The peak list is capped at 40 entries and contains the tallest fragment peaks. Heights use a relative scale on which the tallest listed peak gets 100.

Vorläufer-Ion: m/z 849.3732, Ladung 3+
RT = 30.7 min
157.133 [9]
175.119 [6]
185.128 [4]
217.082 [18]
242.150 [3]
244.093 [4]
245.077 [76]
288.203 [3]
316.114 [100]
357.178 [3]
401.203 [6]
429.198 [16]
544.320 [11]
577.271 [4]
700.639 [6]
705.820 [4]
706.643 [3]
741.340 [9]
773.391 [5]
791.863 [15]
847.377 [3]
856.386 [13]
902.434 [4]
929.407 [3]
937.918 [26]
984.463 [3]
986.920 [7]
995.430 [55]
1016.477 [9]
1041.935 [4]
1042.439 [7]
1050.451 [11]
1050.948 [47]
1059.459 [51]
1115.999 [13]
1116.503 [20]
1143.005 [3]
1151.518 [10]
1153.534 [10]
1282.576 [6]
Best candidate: DEAIQDYETAQEHNENDQQIR (99%)
Monoisotopic mass: 2545.0953 Da | Precursor error: +1.0 ppm | Protein: DnaJ homolog subfamily C member 3 (DNAJC3, Q13217) | Location: 357-377 | Taxon: Homo sapiens | Neutral mass: 2545.098 Da | Residues the ladder does not order: D1-E2, N16-D17
Peak identities: 157.133 -> int. AI-CO, 175.119 -> y1, 185.128 -> int. AI, 217.082 -> a2, 242.150 -> int. IQ, 244.093 -> int. QD, 245.077 -> b2, 288.203 -> y2, 316.114 -> b3, 357.178 -> int. IQD, 401.203 -> a4, 429.198 -> b4, 544.320 -> y4, 577.271 -> y9++, 705.820 -> y11++, 741.340 -> y12++, 773.391 -> y6, 791.863 -> y13++, 847.377 -> y14-H2O++, 856.386 -> y14++, 902.434 -> y7, 929.407 -> y15-NH3++, 937.918 -> y15++, 986.920 -> y16-NH3++, 995.430 -> y16++, 1016.477 -> y8, 1050.451 -> y17-H2O++, 1050.948 -> y17-NH3++, 1059.459 -> y17++, 1115.999 -> y18++, 1116.503 -> y18++ isotope, 1143.005 -> y19-NH3++, 1151.518 -> y19++, 1153.534 -> y9, 1282.576 -> y10

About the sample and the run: This one is from Homo sapiens. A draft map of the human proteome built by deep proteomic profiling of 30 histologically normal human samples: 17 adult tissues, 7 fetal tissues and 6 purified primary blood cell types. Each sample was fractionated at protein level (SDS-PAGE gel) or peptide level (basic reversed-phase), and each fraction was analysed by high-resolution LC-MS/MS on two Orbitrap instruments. Sample conditions: clinical group: histologically normal; time: adult; material: adrenal gland; extract: basic reversed-phase peptide fractionation; method: basic reversed-phase fractionation, LTQ Orbitrap Velos; fraction: 34. The method of fragmentation was HCD.